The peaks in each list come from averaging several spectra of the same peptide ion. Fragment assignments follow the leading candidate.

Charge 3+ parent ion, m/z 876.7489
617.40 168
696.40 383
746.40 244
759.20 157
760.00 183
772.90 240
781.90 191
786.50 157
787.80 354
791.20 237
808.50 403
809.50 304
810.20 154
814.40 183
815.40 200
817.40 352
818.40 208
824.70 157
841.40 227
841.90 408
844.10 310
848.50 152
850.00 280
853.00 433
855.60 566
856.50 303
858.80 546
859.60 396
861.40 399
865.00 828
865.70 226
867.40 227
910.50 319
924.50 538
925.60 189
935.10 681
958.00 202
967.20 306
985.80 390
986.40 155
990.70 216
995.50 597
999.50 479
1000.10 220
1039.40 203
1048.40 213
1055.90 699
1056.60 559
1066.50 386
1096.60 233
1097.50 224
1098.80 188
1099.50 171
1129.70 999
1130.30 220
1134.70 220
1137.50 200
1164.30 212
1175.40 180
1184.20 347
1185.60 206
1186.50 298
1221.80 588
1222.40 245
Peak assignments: [(696.40, "y6"), (746.40, "b13++"), (781.90, "b14++"), (787.80, "y15++"), (817.40, "b15++"), (853.00, "b16++"), (861.40, "y16++"), (910.50, "b17++"), (924.50, "y8"), (925.60, "y8 isotope"), (935.10, "y17++"), (967.20, "b18++"), (995.50, "y9"), (999.50, "y18++"), (1048.40, "b19++ or y10-H2O"), (1055.90, "y19++"), (1066.50, "y10"), (1129.70, "y20++"), (1134.70, "b21++"), (1137.50, "y11"), (1184.20, "b22++"), (1221.80, "y22++")]
Best candidate: SVALM(+15.99)LEFM(+15.99)GHQDAAADIYTAVDK (confidence 0.99)
Elemental formula: C114H178N28O39S2 | Share of listed intensity explained: 45% | Residues the ladder does not order: S1-V2, A3-L4, G10-D13, Y19-A21, D23-K24

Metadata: Sample organism: Schizosaccharomyces pombe. Fragmentation type: CID. Fragment masses are of low resolution, good to about 0.5 m/z.